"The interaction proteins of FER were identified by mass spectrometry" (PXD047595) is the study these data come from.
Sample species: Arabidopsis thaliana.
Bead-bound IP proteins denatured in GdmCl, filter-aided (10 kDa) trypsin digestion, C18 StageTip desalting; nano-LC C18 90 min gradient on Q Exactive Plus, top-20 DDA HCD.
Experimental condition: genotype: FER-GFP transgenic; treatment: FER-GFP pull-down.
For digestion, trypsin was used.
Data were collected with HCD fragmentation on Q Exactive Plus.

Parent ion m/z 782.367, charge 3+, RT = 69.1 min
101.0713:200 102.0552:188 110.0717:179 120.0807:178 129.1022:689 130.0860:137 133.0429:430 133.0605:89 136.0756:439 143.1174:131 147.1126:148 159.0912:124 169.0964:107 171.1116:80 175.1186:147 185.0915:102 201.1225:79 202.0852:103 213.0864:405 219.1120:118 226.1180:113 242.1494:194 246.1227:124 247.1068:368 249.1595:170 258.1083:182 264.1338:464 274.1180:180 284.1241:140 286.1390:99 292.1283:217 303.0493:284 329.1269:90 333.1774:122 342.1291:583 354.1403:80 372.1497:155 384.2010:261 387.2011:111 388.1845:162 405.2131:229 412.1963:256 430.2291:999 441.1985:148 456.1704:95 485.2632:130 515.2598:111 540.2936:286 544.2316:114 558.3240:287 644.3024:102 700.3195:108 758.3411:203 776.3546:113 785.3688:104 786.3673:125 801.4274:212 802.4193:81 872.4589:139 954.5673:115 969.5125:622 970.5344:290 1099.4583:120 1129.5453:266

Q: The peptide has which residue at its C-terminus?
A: Lysine, K.

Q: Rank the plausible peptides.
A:
1. QYIQENPDEVC(cam)PAGWKPGEK	0.99

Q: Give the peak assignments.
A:
  101.0713 a(1)
  102.0552 imm. E
  129.1022 y(1)-H2O
  130.0860 y(1)-NH3
  133.0429 imm. C(cam)
  136.0756 imm. Y
  147.1126 y(1)
  159.0912 imm. W
  169.0964 internal PA
  185.0915 internal PD-CO
  213.0864 internal PD
  226.1180 internal PAG
  242.1494 internal IQ
  258.1083 internal QE
  264.1338 a(2)
  274.1180 b(2)-H2O
  284.1241 internal PGE
  292.1283 b(2)
  329.1269 internal C(cam)PA
  333.1774 y(3)
  342.1291 internal PDE
  354.1403 internal QEN-H2O
  372.1497 internal QEN
  387.2011 b(3)-H2O
  388.1845 b(3)-NH3
  405.2131 b(3)
  412.1963 internal PAGW
  430.2291 y(4)
  441.1985 internal PDEV
  456.1704 internal ENPD
  485.2632 y(9)++
  515.2598 b(4)-H2O
  540.2936 internal PAGWK
  558.3240 y(5)
  644.3024 b(5)-H2O
  758.3411 b(6)-H2O
  776.3546 b(6)
  785.3688 y(14)++
  801.4274 y(7)
  872.4589 y(8)
  969.5125 y(9)
  1099.4583 b(9)-H2O
  1129.5453 y(10)